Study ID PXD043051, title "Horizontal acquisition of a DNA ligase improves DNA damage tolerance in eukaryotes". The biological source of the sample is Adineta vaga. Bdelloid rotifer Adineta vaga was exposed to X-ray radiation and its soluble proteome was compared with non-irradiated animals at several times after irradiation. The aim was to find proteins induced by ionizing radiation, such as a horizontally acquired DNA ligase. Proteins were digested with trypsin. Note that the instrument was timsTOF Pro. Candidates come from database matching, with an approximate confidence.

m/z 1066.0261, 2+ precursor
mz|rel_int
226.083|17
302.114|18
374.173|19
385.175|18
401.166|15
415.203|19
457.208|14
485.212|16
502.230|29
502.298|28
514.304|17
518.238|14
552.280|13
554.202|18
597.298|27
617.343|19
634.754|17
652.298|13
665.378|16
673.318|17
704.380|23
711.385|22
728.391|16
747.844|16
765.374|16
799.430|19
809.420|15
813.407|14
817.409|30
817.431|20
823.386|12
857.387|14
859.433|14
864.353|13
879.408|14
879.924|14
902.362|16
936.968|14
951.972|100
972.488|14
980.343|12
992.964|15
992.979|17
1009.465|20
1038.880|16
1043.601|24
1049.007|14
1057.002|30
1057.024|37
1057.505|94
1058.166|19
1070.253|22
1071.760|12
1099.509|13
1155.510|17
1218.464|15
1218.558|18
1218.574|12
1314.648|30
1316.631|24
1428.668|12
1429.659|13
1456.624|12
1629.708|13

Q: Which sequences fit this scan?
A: IDWSLIADREDNSNQINK
Confidence: 0.99

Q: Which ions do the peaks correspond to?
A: 502.298 (y4), 817.409 (y7), 951.972 (y16++), 1009.465 (y17++), 415.203 (b3), 502.230 (b4), 728.391 (b6), 799.430 (b7), 1314.648 (b11), 1428.668 (b12), 879.408 (b15++), 992.964 (b17++), 597.298 (b5-H2O), 1057.024 (precursor-H2O++), 1057.505 (precursor-NH3++), 1429.659 (b12 isotope)

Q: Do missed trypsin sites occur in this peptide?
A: The sequence shows 1: after R9.

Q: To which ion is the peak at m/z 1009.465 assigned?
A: You are looking at y17++ at m/z 1009.465, which corresponds to the last 17 residues (DWSLIADREDNSNQINK), charge 2+.